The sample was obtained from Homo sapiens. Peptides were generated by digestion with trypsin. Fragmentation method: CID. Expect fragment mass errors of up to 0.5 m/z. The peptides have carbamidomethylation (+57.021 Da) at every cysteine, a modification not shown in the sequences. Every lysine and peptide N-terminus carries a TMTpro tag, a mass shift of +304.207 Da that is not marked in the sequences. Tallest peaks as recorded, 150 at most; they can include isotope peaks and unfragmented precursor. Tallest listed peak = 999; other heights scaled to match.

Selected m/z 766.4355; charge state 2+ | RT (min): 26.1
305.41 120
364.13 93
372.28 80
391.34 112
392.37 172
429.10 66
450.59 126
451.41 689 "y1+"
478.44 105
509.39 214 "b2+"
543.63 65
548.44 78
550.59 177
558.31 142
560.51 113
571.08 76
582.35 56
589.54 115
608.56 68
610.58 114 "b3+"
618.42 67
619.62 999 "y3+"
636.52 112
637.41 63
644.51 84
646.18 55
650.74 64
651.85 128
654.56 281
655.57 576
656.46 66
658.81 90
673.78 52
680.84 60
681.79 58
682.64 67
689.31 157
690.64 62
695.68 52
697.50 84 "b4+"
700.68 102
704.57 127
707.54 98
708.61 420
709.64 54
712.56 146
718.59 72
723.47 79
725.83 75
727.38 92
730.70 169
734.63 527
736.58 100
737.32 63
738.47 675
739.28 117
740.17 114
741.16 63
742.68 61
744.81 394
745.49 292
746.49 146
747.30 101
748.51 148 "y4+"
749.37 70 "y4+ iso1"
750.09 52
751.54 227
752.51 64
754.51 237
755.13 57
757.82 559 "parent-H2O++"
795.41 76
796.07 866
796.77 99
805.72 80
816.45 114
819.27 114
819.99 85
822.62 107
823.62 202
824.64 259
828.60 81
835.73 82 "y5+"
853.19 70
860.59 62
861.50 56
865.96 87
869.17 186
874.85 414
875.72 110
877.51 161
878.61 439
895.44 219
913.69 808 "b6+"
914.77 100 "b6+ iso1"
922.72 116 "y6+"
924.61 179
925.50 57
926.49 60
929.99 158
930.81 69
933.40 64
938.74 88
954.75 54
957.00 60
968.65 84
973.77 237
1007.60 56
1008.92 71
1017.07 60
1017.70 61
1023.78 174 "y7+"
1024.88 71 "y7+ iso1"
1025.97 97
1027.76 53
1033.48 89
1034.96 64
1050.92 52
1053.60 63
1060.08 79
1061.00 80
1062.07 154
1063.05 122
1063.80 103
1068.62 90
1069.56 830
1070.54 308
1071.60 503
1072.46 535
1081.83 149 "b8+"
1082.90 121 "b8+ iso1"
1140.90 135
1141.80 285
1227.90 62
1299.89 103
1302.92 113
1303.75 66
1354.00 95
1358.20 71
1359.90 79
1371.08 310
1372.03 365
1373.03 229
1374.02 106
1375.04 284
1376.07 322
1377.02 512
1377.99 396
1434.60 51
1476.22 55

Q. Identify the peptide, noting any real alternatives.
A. GFTSSEPAK [99%]

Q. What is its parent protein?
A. Protein phosphatase 1D (PPM1D, O15297), residues 129 to 137.

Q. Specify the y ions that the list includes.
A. y1, y3, y4, y5, y6 and y7.